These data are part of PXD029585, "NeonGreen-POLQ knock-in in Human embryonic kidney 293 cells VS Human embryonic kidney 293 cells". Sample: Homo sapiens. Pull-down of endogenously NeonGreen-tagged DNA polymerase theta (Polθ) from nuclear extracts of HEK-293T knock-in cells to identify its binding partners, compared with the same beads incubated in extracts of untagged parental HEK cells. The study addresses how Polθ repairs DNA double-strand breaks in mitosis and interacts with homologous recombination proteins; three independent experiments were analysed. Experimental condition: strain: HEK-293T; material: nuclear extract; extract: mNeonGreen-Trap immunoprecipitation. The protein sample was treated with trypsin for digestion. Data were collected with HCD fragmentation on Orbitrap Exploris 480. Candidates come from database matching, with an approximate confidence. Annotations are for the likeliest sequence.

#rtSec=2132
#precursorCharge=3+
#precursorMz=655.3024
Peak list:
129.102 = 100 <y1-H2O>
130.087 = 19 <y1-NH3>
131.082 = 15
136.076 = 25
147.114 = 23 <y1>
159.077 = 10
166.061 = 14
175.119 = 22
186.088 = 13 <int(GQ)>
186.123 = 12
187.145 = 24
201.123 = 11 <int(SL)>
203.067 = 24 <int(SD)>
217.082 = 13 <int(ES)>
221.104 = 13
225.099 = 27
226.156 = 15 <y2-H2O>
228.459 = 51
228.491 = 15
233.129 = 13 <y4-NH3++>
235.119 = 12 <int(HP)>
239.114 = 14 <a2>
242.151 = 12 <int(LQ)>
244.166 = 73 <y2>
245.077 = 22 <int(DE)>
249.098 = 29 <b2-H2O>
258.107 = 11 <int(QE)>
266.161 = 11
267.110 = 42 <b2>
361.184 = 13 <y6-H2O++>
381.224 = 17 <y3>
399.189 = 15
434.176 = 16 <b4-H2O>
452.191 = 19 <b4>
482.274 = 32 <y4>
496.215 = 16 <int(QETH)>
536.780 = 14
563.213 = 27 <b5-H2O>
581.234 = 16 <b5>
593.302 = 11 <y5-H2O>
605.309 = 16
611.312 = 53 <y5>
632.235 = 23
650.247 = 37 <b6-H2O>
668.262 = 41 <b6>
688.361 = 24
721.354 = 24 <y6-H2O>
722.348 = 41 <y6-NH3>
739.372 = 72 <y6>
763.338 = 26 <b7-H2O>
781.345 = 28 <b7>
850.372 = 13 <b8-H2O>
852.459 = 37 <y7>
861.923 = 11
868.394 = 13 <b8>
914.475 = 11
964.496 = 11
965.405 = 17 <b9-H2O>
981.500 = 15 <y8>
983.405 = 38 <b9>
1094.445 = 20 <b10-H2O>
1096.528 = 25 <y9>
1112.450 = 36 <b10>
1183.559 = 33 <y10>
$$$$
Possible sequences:
  EHGQESLSDELQETHPK	near certain
Formula: C81H126N24O33
Precursor error: -3.3 ppm
Bond coverage: 14 of 16
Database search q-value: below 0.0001
Protein: Zinc finger protein 691 (ZNF691, Q5VV52)
Residues: 70-86
Precursor neutral mass: 1962.885 Da
Order not shown by the fragments: E1-H2, G3-Q4